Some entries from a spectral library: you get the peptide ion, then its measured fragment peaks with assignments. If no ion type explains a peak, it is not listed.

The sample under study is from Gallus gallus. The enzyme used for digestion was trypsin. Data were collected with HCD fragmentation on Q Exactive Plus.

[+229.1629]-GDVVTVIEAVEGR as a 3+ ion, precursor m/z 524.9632
- 158.092: 13.77 "y1-NH3"
- 171.112: 14.55 "internal AV"
- 175.119: 26.78 "y1"
- 201.087: 14.75 "internal EA"
- 215.139: 14.38 "internal IE-CO"
- 230.170: 90.63 "tag ion"
- 232.139: 45.71 "y2"
- 243.134: 10.64 "internal IE"
- 342.199: 28.25 "internal VIE"
- 344.158: 11.12 "y3-NH3"
- 361.185: 23.48 "y3"
- 402.219: 53.30 "b2"
- 460.251: 26.97 "y4"
- 473.292: 19.62 "a3"
- 501.287: 64.27 "b3"
- 531.288: 74.33 "y5"
- 572.356: 11.54 "a4"
- 600.354: 45.01 "b4"
- 642.321: 20.80 "y6-H2O"
- 660.329: 88.51 "y6"
- 673.409: 13.62 "a5"
- 683.391: 100.00 "b5-H2O"
- 701.399: 59.41 "b5"
- 773.410: 54.34 "y7"
- 782.462: 15.29 "b6-H2O"
- 800.471: 39.96 "b6"
- 872.489: 15.80 "y8"
Conf.: 99%

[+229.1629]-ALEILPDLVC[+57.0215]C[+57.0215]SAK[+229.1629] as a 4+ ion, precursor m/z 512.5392
- 102.055: 4.42 "imm. E"
- 133.043: 18.16 "imm. C(cam)"
- 230.170: 15.08 "tag ion"
- 301.207: 9.02 "b1"
- 326.171: 45.44 "internal LPD"
- 376.274: 41.16 "y1"
- 414.290: 13.04 "b2"
- 425.237: 9.35 "internal PDLV"
- 447.313: 34.88 "y2"
- 515.336: 10.19 "a3"
- 534.344: 28.97 "y3"
- 543.333: 100.00 "b3"
- 628.421: 7.87 "a4"
- 656.417: 67.88 "b4"
- 694.375: 16.14 "y4"
- 769.499: 17.29 "b5"
- 854.402: 24.23 "y5"
- 953.473: 5.57 "y6"
- 981.583: 8.63 "b7"
Conf.: 99%

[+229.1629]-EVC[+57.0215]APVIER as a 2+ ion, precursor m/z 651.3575
- 102.055: 6.54 "imm. E"
- 112.087: 6.63 "imm. R-NH3"
- 158.092: 8.41 "y1-NH3"
- 175.119: 75.15 "y1"
- 230.170: 100.00 "tag ion"
- 287.134: 8.78 "y2-NH3"
- 331.217: 19.10 "a1"
- 359.212: 26.87 "b1"
- 400.219: 6.66 "y3-NH3"
- 430.282: 6.62 "a2"
- 458.280: 11.41 "b2"
- 613.370: 9.84 "y5"
- 618.311: 18.18 "b3"
- 642.355: 6.98 "prec-H2O^2+"
- 642.845: 4.35 "prec-NH3^2+"
- 661.355: 4.18 "a4"
- 684.401: 7.30 "y6"
- 689.347: 49.33 "b4"
- 844.432: 16.71 "y7"
- 857.478: 5.95 "a6"
- 885.466: 24.36 "b6"
- 943.501: 22.28 "y8"
- 998.550: 10.01 "b7"
Conf.: 99%

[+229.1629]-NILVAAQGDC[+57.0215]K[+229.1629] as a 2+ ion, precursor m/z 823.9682
- 230.170: 100.00 "tag ion"
- 316.218: 7.74 "a1"
- 344.212: 63.58 "b1"
- 376.276: 19.09 "y1"
- 429.301: 34.10 "a2"
- 457.296: 67.80 "b2"
- 536.306: 77.42 "y2"
- 542.386: 7.60 "a3"
- 570.380: 89.59 "b3"
- 641.456: 8.97 "a4"
- 651.334: 9.18 "y3"
- 669.448: 57.79 "b4"
- 708.355: 30.92 "y4"
- 740.485: 42.64 "b5"
- 811.523: 23.35 "b6"
- 815.453: 24.74 "prec-NH3^2+"
- 819.386: 7.04 "y5-NH3"
- 836.411: 18.34 "y5"
- 907.448: 43.26 "y6"
- 939.583: 8.46 "b7"
- 978.487: 64.79 "y7"
- 1077.553: 31.92 "y8"
- 1111.631: 19.27 "b9"
- 1190.638: 31.41 "y9"
- 1303.719: 7.08 "y10"
Conf.: 99%